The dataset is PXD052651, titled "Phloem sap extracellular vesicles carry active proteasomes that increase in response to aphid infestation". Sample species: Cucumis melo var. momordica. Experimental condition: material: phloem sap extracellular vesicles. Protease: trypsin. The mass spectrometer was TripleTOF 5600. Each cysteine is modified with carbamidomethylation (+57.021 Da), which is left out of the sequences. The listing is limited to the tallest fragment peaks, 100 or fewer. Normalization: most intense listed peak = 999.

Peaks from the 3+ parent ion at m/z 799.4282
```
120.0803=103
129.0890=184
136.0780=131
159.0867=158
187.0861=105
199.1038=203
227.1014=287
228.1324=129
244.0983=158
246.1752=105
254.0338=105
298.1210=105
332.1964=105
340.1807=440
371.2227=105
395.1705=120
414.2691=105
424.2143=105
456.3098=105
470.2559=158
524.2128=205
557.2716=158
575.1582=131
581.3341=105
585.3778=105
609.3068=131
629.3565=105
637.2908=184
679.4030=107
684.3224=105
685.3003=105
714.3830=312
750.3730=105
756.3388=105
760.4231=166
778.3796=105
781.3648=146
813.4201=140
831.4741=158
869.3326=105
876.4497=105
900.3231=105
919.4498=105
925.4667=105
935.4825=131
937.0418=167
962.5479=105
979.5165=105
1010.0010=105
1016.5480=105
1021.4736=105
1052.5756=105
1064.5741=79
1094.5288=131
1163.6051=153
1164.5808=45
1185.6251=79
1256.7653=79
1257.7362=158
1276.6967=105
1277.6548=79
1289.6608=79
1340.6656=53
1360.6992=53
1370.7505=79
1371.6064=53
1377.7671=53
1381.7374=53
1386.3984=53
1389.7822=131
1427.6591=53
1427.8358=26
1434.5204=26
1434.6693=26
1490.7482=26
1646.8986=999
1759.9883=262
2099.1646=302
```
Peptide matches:
1. (pyro)-QWPELIGSLLLNVHQQSSHVK 0.90
Precursor error: -0.9 ppm | Bonds covered: 9 of 20 | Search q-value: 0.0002
Annotation:
y15	1646.8986
y19	2099.1646
y16	1759.9883
b4	524.2128
b5	637.2908
y17++	937.0418
y10	1163.6051
y7	813.4201
a5	609.3068
y12	1389.7822
b3	395.1705
b2	298.1210
b6	750.3730
y11	1276.6967